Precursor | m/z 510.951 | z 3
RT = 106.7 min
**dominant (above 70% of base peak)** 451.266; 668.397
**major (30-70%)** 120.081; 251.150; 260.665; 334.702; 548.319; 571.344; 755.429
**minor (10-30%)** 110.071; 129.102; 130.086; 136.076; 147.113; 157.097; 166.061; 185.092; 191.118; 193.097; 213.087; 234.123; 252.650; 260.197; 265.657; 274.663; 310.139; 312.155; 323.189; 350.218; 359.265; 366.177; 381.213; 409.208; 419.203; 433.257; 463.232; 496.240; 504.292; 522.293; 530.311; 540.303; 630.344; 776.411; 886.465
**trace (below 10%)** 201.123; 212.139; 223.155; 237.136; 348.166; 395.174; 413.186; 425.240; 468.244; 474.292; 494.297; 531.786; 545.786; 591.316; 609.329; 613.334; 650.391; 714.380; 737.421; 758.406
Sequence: LHVTPPMSPPDVLK - very high
PTMs: none | Theoretical neutral mass: 1529.8276 Da | Share of listed intensity explained: 71% | Backbone bonds with an ion: 12 of 13 | From protein: Sulfide:quinone oxidoreductase, mitochondrial (SQOR, Q9Y6N5) | Protein positions: 292-305 | Taxon: Homo sapiens | Residues the ladder does not order: L1-H2
Interpreted peaks: immonium H at 110.07, y1-H2O at 129.10, y1-NH3 at 130.09, y1 at 147.11, int. SP-CO at 157.10, int. SP at 185.09, int. VT at 201.12, int. PD at 213.09, a2 at 223.16, int. HV at 237.14, b2 at 251.15, y2 at 260.20, b5-H2O²⁺ at 265.66, b5²⁺ at 274.66, int. PPD at 310.14, int. PDV at 312.16, b6²⁺ at 323.19, y6²⁺ at 334.70, b3 at 350.22, y3 at 359.27, int. PPDV at 409.21, int. PPMS at 413.19, int. PDVL at 425.24, b4-H2O at 433.26, b4 at 451.27, y4 at 474.29, int. PPDVL at 522.29, b5-H2O at 530.31, y10-H2O²⁺ at 531.79, b5 at 548.32, y5 at 571.34, y11²⁺ at 591.32, y6-H2O at 650.39, y6 at 668.40, y7-H2O at 737.42, y7 at 755.43, b7-H2O at 758.41, b7 at 776.41, y8 at 886.47

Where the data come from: Source species: Homo sapiens. Experimental condition: method: Q Exactive, LC-MS/MS. Fragmentation by HCD.